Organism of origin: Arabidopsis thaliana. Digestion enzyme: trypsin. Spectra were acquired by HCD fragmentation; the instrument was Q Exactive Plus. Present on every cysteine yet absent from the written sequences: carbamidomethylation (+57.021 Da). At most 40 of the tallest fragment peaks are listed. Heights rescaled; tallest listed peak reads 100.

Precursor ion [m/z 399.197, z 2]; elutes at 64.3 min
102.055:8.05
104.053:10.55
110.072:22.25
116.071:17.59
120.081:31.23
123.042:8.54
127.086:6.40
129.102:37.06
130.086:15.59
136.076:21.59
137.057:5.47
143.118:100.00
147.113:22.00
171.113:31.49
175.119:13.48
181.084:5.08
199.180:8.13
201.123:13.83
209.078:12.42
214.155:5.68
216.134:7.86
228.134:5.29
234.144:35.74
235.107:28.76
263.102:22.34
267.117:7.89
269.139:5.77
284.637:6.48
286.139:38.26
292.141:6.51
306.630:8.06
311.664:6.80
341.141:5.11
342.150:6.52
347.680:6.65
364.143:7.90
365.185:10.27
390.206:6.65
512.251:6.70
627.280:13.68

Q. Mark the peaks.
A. 147.113 (y1 +K) | 234.144 (y2 +S) | 365.185 (y3 +M) | 512.251 (y4 +F) | 627.280 (y5 +D) | 171.113 (b2 +GL) | 286.139 (b3 +D) | 129.102 (y1-18) | 130.086 (y1-17) | 216.134 (y2-18) | 143.118 (a2) | 235.107 (DF-28 internal) | 263.102 (DF internal) | 104.053 (imm(M)) | 120.081 (imm(F))

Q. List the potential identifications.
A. GLDFMSK [almost certain, 99%]

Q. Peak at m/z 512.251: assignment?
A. The signal at m/z 512.251 is annotated y4: the last 4 residues (FMSK), charge 1+.

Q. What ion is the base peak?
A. Ion: a2. m/z: 143.118. Corresponds to the first 2 residues (GL), charge 1+, minus CO.

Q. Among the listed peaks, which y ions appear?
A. y1, y2, y3, y4 and y5.